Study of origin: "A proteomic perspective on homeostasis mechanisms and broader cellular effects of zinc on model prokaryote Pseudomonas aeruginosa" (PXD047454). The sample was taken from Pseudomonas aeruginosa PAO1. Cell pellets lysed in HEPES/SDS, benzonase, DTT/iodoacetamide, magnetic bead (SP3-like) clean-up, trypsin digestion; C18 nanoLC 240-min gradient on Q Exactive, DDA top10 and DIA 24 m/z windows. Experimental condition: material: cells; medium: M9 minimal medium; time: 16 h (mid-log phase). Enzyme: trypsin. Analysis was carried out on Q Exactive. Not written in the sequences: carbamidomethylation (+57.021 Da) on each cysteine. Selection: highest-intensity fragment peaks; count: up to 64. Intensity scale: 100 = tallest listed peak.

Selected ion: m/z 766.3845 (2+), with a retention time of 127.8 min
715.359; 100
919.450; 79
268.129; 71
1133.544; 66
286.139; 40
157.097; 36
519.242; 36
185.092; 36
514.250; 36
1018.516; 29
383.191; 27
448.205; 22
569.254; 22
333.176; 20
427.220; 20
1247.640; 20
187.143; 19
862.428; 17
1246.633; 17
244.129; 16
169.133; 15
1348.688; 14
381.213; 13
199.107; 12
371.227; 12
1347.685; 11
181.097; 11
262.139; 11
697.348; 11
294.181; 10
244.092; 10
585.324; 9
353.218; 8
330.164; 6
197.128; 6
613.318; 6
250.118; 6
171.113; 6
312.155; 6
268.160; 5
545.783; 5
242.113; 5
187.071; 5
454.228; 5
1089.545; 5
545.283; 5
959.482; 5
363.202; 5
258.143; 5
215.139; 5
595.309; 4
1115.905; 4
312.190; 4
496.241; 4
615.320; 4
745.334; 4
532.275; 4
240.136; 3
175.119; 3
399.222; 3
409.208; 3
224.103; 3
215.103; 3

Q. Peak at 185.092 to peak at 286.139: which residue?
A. The distance between the peaks is 101.047, which fits the residue mass of threonine (T), 101.048.

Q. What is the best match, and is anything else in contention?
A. SPTIDVGFPVADADK, probability 0.99

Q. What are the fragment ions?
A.
  157.10 a2+
  169.13 internal-PV-CO
  171.11 internal-VA
  181.10 internal-PT-H2O
  185.09 b2+
  187.07 internal-AD
  187.14 internal-TI-CO
  197.13 internal-PV
  199.11 internal-PT
  215.10 internal-DV
  215.14 internal-TI
  244.13 y2-H2O+
  258.14 a3+
  262.14 y2+
  268.13 b3-H2O+
  286.14 b3+
  294.18 internal-PTI-H2O
  312.16 internal-TID-H2O
  312.19 internal-PTI
  330.16 internal-TID
  333.18 y3+
  371.23 a4+
  381.21 b4-H2O+
  383.19 internal-PVAD
  399.22 b4+
  427.22 internal-PTID
  448.21 y4+
  454.23 internal-PVADA
  496.24 b5-H2O+
  514.25 b5+
  519.24 y5+
  569.25 internal-PVADAD
  585.32 a6+
  595.31 b6-H2O+
  613.32 b6+
  697.35 y7-H2O+
  715.36 y7+
  862.43 y8+
  919.45 y9+
  1018.52 y10+
  1133.54 y11+
  1246.63 y12+
  1247.64 y12+ isotope
  1347.69 y13+
  1348.69 y13+ isotope

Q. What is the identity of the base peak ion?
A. Peak m/z 715.359 -> y7+: the last 7 residues (PVADADK), charge 1+.

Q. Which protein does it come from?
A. Isoleucine--tRNA ligase (ileS, Q9HVM4), residues 204 to 218.

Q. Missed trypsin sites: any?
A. Zero.